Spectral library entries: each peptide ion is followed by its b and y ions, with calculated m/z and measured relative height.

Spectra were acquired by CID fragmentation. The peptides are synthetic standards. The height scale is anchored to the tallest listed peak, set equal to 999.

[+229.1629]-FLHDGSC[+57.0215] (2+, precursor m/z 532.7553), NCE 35
179.048	90	y1
266.081	40	y2
323.102	40	y3
371.708	110	b4^2
377.239	40	b1
400.219	999	b5^2
438.129	70	y4
443.735	270	b6^2
490.323	150	b2
575.188	30	y5
627.382	250	b3
742.409	110	b4
799.430	50	b5
886.462	80	b6

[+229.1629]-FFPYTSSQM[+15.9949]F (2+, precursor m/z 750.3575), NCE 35
313.122	466	y2
377.239	200	b1
441.180	133	y3
524.307	999	b2
528.212	333	y4
615.244	400	y5
621.360	67	b3
716.292	533	y6
784.423	599	b4
885.471	666	b5
972.503	400	b6
976.408	866	y8
1059.535	266	b7
1123.476	133	y9
1187.593	866	b8

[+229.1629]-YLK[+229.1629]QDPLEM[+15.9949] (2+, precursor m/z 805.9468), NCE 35
393.234	20	b1
496.321	20	b4^2
505.233	150	y4
506.318	30	b2
553.292	50	y7^2
553.834	999	b5^2
602.361	20	b6^2
658.903	90	b7^2
723.424	470	b8^2
863.576	20	b3
991.634	20	b4
1105.576	60	y7
1106.661	340	b5
1218.660	20	y8
1316.798	10	b7

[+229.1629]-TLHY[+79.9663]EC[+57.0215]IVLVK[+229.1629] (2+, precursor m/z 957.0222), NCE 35
331.218	130	b1
376.276	999	y1
400.794	10	y5^2
444.302	280	b2
475.344	509	y2
477.220	50	b5^2
557.236	100	b6^2
581.361	230	b3
588.428	749	y3
613.778	150	b7^2
663.312	180	b8^2
687.497	519	y4
719.854	60	b9^2
735.375	60	y9^2
769.388	20	b10^2
791.917	70	y10^2
800.581	160	y5
824.391	200	b4
960.611	80	y6
1089.654	290	y7
1113.464	120	b6
1226.548	400	b7
1325.616	649	b8
1332.684	280	y8
1438.700	470	b9
1469.743	370	y9
1537.769	709	b10
1582.827	160	y10

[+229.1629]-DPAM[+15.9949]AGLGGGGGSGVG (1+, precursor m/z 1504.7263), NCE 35
442.250	14	b2
513.287	164	b3
604.269	41	y9
660.322	164	b4
717.353	41	y10
731.360	205	b5
774.374	82	y11
788.381	150	b6
845.411	68	y12
901.465	410	b7
958.487	246	b8
992.447	41	y13
1015.508	192	b9
1072.529	178	b10
1129.551	164	b11
1160.536	862	y15
1186.572	178	b12
1273.604	260	b13
1330.626	301	b14
1429.694	999	b15

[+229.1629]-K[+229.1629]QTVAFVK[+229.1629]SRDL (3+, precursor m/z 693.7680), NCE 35
358.247	285	b2^2
408.771	713	b3^2
458.305	999	b4^2
490.262	285	y4
493.824	856	b5^2
547.332	428	y7^2
567.358	713	b6^2
582.851	285	y8^2
587.428	428	b1
616.892	713	b7^2
632.385	285	y9^2
746.938	428	y11^2
795.521	713	b8^2
816.534	285	b3
839.037	285	b9^2
847.520	856	y5
915.603	143	b4
946.588	428	y6
986.640	143	b5
1093.657	285	y7
1133.708	143	b6
1164.694	428	y8
1232.777	143	b7
1263.762	143	y9